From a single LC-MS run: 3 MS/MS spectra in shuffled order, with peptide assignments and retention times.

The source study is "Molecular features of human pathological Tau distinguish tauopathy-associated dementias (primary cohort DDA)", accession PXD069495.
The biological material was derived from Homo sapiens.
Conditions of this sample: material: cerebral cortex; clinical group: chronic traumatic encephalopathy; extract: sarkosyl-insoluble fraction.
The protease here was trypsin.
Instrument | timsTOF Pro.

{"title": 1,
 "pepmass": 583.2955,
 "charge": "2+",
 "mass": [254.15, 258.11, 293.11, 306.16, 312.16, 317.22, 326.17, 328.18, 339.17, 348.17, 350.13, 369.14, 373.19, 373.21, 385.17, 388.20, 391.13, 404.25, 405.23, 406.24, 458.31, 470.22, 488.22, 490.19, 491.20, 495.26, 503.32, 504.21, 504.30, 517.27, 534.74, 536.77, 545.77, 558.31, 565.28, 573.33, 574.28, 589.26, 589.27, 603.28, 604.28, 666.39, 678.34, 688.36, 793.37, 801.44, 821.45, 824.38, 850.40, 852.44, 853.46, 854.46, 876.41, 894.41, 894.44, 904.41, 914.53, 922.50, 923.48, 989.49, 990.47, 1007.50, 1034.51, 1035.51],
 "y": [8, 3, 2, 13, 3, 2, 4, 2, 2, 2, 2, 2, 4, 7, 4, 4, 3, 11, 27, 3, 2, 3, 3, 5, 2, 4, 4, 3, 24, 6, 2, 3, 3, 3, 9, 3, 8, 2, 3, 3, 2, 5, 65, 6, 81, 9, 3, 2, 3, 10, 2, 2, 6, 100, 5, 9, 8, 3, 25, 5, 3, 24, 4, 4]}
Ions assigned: 306.16 y2 +MR | 405.23 y3 +V | 504.30 y4 +V | 678.34 y5 +C[Propionamide] | 793.37 y6 +D | 894.41 y7 +T | 1007.50 y8 +L | 373.21 b4 | 388.20 y3-NH3 | 876.41 y7-H2O | 989.49 y8-H2O | 990.47 y8-NH3 | 495.26 y8-H2O^2+ | 545.77 y9-H2O^2+ | 254.15 b3-H2O | 470.22 b5-H2O | 574.28 precursor-H2O^2+ | 373.19 internal C[Propionamide]VV | 391.13 internal TDC[Propionamide] | 488.22 internal DC[Propionamide]VV | 490.19 internal TDC[Propionamide]V
Peptide: GTLTDC[Propionamide]VVMR [secure]
Recorded at 43.2 min

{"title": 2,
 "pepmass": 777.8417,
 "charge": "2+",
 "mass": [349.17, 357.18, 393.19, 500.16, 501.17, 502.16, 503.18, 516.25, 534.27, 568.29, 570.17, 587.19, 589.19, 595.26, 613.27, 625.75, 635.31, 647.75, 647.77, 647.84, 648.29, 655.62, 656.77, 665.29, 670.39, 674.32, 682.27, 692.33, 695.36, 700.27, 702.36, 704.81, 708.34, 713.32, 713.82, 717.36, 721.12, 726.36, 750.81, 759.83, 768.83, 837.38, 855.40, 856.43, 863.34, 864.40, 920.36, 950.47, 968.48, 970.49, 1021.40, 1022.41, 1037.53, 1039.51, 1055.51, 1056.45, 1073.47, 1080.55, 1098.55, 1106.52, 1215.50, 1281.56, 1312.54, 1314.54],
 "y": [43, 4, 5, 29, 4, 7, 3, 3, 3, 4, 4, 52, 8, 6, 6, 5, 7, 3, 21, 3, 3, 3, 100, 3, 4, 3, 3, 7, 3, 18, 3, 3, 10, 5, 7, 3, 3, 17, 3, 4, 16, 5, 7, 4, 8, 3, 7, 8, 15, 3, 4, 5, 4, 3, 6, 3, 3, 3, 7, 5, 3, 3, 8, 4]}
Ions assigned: 349.17 y2 +C[Propionamide]R | 500.16 y3 +C[Trioxidation] | 587.19 y4 +S | 700.27 y5 +L | 863.34 y6 +Y | 920.36 y7 +G | 1021.40 y8 +T | 1215.50 y10 +GH | 1312.54 y11 +P | 656.77 y11^2+ | 713.32 y12^2+ +L | 534.27 b5 | 635.31 b6 +T | 692.33 b7 +G | 855.40 b8 +Y | 968.48 b9 +L | 1055.51 b10 +S | 570.17 y4-NH3 | 682.27 y5-H2O | 647.77 y11-H2O^2+ | 704.81 y12-NH3^2+ | 516.25 b5-H2O | 674.32 b7-H2O | 837.38 b8-H2O | 950.47 b9-H2O | 768.83 precursor-H2O^2+ | 393.19 internal PGHT | 613.27 internal PGHTGY | 1022.41 y8 isotope
Peptide: ELPGHTGYLSC[Trioxidation]C[Propionamide]R [probable]
Recorded at 36.8 min

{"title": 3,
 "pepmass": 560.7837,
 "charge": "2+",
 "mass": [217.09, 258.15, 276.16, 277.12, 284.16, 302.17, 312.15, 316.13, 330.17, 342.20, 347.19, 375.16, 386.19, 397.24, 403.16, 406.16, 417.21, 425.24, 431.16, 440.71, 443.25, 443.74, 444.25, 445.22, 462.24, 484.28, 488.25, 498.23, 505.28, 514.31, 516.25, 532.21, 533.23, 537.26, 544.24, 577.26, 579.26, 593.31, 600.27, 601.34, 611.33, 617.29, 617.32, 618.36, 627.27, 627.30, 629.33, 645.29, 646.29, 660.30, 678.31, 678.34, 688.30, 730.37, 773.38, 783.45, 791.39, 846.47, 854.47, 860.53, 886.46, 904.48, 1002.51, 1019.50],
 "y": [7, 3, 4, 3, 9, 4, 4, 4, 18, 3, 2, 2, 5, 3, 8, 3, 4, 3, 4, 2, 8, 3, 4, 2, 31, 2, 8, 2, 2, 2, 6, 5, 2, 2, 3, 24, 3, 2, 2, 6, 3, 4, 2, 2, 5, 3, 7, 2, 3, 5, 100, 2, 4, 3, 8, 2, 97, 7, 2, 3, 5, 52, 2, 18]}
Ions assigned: 276.16 y2 +EK | 462.24 y3 +W | 577.26 y4 +D | 678.31 y5 +T | 791.39 y6 +L | 904.48 y7 +L | 1019.50 y8 +D | 217.09 b2 +TD | 330.17 b3 +L | 443.25 b4 +L | 258.15 y2-H2O | 660.30 y5-H2O | 773.38 y6-H2O | 886.46 y7-H2O | 443.74 y7-H2O^2+ | 312.15 b3-H2O | 425.24 b4-H2O | 302.17 a3 | 316.13 internal WE | 342.20 internal DLL | 403.16 internal TDW | 431.16 internal DWE | 516.25 internal LTDW | 532.21 internal TDWE
Peptide: TDLLTDWEK [secure]
Recorded at 61.1 min